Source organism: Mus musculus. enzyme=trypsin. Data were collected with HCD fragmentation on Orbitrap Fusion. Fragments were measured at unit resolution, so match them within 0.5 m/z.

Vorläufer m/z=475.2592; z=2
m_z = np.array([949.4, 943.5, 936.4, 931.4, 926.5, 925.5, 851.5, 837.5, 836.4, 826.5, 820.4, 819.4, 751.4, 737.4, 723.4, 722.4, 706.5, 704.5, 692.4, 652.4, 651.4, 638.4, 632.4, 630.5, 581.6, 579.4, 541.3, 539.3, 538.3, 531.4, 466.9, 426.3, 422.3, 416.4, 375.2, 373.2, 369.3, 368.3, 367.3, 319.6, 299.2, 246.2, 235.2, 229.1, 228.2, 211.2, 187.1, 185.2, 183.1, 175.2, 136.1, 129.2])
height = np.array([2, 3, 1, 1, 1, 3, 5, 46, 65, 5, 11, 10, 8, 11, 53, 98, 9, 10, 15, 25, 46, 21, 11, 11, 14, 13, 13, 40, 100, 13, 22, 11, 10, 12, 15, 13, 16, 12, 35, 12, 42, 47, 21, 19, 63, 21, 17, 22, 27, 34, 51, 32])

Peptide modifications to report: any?
Nope.

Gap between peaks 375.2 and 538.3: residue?
Observed difference: 163.1. Matching residue: tyrosine (Y). Residue mass: 163.1.

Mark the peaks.
| m/z | ion |
|---|---|
| 136.1 | imm(Y) |
| 175.2 | y1 |
| 211.2 | b2-NH3 |
| 228.2 | b2 |
| 246.2 | y2 |
| 299.2 | b3 |
| 375.2 | y3 |
| 538.3 | y4 |
| 539.3 | y4 13C |
| 651.4 | y5 |
| 652.4 | y5 13C |
| 704.5 | b6 or y6-H2O |
| 722.4 | y6 |
| 723.4 | y6 13C |
| 819.4 | y7-NH3 |
| 836.4 | y7 |

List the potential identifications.
1. INAIYEAR [confident]

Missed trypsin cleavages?
There are none.